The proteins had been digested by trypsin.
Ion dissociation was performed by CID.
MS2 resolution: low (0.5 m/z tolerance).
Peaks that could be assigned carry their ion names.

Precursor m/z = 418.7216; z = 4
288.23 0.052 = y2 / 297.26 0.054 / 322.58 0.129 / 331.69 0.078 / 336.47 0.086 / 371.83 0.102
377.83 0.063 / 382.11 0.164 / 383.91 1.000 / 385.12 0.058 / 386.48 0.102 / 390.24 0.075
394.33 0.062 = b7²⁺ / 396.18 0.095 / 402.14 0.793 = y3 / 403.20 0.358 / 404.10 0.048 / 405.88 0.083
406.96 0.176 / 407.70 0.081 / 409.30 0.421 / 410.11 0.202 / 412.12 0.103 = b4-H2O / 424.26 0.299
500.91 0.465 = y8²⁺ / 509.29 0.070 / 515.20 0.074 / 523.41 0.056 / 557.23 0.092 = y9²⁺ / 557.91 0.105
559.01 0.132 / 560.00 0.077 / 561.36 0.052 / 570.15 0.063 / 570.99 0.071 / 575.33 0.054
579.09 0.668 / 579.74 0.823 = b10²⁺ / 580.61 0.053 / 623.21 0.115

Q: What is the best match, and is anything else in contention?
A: KDGEEIDKNQINIR
Confidence: 99%
Also possible: none found

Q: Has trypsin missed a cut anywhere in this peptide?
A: 2 in total, after K1 and K8.

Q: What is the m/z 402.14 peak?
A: mz=402.14; ion=y3; description=the last 3 residues (NIR), charge 1+